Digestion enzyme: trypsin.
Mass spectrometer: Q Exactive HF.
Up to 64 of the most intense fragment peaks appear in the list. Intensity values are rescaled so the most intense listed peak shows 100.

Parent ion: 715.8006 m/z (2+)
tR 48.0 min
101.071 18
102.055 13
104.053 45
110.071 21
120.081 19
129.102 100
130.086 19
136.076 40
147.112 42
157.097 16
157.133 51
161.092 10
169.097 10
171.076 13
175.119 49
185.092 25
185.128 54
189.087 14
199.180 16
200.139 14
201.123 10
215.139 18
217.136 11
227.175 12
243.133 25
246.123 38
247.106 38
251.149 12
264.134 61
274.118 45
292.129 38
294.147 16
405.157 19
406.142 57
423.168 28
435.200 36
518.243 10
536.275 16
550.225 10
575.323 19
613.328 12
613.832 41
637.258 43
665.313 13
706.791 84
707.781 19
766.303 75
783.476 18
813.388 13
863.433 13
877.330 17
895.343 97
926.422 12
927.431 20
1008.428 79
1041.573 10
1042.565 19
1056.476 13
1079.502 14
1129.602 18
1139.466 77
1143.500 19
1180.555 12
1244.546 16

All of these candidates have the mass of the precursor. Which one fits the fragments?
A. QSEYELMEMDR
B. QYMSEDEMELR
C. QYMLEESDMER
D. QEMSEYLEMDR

C
Count the b and y ions that match: 3 for A, 5 for B, 10 for C and 2 for D.

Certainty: 0.99
Ions assigned: a1 at 101.07; imm. E at 102.06; imm. M at 104.05; imm. Y at 136.08; y1 at 175.12; internal LE-CO at 215.14; internal LE at 243.13; a2 at 264.13; b2-H2O at 274.12; b2 at 292.13; b3-H2O at 405.16; b3-NH3 at 406.14; b3 at 423.17; y3 at 435.20; b4-H2O at 518.24; y4 at 550.23; y5 at 637.26; p-H2O++ at 706.79; y6 at 766.30; y7-H2O at 877.33; y7 at 895.34; y8 at 1008.43; y9 at 1139.47